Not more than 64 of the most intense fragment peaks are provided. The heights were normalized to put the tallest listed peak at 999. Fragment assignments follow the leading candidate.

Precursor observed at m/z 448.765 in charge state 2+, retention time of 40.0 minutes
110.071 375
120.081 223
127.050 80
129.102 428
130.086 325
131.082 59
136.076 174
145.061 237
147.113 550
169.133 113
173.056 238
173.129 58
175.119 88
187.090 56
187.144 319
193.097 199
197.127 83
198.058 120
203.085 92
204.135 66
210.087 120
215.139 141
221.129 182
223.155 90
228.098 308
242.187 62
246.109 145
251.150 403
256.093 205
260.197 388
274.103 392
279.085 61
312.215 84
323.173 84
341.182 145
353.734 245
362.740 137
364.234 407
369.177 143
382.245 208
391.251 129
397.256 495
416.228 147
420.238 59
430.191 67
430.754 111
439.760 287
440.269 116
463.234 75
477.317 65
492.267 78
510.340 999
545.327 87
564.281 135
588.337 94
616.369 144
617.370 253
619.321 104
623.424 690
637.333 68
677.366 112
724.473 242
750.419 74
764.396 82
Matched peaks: y1+ (147.11), y2+ (260.20), y3+ (397.26), y4+ (510.34), y5+ (623.42), y5++ (312.22), y6+ (724.47), y6++ (362.74), y7++ (391.25), b2+ (173.06), b3+ (274.10), b6+ (637.33), b7+ (750.42), y1-H2O+ (129.10), y1-NH3+ (130.09), y2-H2O+ (242.19), y6-H2O++ (353.73), y7-H2O++ (382.25), b3-H2O+ (256.09), b4-H2O+ (369.18), b6-H2O+ (619.32), a2+ (145.06), a3+ (246.11), precursor-H2O++ (439.76), TI-CO internal (187.14), TI-H2O internal (197.13), TI internal (215.14), IH-CO internal (223.16), IH internal (251.15), IIH internal (364.23), IIHL internal (477.32), Imm-H (110.07)
Interpretation: DGTIIHLK
ID confidence: 0.99
Mods: none
Theoretical neutral mass: 895.5127 Da
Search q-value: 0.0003
Species: Rattus norvegicus
Order not shown by the fragments: none

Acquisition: Material from Rattus norvegicus was analysed. Experimental condition: strain: BXH6 recombinant inbred; material: liver; genotype: wild type. Peptides were produced with trypsin as the protease. Mass spectrometer: Orbitrap Exploris 480. Fragmentation method: HCD.